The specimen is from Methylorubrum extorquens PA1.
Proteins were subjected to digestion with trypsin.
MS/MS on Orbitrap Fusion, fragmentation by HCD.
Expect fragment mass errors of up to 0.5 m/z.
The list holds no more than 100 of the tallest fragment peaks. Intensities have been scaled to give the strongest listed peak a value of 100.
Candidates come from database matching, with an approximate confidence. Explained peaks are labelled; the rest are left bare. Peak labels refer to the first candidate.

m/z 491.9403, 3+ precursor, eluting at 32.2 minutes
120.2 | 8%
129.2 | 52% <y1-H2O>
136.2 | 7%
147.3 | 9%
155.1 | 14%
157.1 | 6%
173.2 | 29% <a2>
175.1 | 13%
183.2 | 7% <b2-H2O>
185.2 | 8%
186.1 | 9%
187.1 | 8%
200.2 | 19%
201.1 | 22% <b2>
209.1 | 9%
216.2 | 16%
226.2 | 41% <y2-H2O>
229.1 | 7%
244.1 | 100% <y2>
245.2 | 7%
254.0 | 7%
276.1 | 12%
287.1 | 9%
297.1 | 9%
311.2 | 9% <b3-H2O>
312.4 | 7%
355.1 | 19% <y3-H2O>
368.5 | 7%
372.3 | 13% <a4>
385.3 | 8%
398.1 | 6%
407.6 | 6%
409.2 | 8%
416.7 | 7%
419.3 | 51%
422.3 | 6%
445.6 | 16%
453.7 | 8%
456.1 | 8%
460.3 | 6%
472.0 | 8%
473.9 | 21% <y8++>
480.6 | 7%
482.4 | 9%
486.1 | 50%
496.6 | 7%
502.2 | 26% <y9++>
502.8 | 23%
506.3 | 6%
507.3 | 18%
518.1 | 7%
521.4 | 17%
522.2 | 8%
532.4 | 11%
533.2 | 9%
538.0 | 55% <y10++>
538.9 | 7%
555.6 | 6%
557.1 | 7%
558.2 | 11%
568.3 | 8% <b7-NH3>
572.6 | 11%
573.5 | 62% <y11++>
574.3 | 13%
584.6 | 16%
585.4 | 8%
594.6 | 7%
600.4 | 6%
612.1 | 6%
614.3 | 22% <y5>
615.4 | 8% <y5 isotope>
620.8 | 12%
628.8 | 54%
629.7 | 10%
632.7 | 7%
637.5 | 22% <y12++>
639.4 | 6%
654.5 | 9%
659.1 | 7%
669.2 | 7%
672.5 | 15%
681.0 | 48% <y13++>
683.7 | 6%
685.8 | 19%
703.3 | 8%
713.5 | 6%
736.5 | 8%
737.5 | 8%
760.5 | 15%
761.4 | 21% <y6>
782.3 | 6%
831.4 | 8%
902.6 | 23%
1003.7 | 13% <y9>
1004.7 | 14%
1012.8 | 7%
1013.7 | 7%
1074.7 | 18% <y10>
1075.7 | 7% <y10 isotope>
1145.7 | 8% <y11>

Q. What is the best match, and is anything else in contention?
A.
1) LSQAAGGKFQIEPK | 0.99